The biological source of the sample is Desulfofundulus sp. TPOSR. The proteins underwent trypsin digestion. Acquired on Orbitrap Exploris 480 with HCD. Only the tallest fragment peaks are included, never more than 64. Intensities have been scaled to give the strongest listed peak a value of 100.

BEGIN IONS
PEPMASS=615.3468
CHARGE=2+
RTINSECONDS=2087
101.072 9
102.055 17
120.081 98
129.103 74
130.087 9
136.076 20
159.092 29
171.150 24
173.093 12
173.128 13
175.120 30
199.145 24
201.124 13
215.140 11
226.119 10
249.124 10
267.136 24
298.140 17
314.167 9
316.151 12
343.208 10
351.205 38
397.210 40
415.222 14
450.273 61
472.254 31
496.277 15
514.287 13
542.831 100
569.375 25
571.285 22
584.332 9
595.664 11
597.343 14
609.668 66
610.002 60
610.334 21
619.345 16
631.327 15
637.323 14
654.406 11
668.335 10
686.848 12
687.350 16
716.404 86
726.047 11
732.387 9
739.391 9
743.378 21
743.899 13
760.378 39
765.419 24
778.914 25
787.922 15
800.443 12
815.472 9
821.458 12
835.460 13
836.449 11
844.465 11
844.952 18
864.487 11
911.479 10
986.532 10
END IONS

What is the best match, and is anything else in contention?
VVDTVPPGVVFT, near certain

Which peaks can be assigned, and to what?
y1-18 (102.055), F immonium (120.081), a2 (171.150), b2 (199.145), y2-18 (249.124), y2 (267.136), int. VDT-18 (298.140), b3 (314.167), int. VDT (316.151), int. VPPG (351.205), b4-18 (397.210), b4 (415.222), int. PPGVV (450.273), b5-18 (496.277), b5 (514.287), int. PPGVVF (597.343), y6 (619.345), y7 (716.404), b8 (765.419), y8 (815.472), b9 (864.487)

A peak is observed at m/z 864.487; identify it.
For m/z 864.487, the assignment is b9: the first 9 residues (VVDTVPPGV), charge 1+.

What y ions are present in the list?
y2, y6, y7 and y8.